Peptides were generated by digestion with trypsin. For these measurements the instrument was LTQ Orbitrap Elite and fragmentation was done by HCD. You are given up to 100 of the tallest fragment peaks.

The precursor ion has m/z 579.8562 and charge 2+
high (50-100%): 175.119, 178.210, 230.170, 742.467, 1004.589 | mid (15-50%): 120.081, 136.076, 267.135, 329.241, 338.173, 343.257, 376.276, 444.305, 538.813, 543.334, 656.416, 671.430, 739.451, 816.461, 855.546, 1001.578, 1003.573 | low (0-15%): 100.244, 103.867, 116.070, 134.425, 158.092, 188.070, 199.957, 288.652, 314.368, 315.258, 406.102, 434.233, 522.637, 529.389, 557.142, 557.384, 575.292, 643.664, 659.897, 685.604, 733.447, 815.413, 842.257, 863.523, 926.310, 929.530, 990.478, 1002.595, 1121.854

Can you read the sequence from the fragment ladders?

The precursor sits at m/z 579.8562 with charge 2+, so the neutral mass is 1157.698 Da.

With a proton (1.007) as the starting point, the b ladder from the N-terminus reads:
b1 343.257: +342.250 = L/I with the terminal +229.16
b2 444.305: +101.048 = T
b3 557.384: +113.079 = L/I
b4 671.430: +114.046 = N
b5 742.467: +71.037 = A
b6 855.546: +113.079 = L/I
From the final b ion to the full peptide (MH+, water subtracted): 285.15 = a gap (could be E + R, or V + W, in either order)

The steps fix (tmt)-LTLNAL[285.15], where a mass stands for residues that they leave open. L stands for leucine or isoleucine, which have the same mass.

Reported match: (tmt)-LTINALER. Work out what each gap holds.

285.15: ER, 285.144 by calculation
The whole peptide comes to 1157.697 Da, against 1157.698 measured.

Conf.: confident
Ions assigned:
ion	m/z
y1 +R	175.119
y7	816.461
b1 +(tmt)-L	343.257
b2 +T	444.305
b3 +I	557.384
b4 +N	671.430
b5 +A	742.467
b6 +L	855.546
y1-17	158.092
a1	315.258
a3	529.389
tag ion	230.170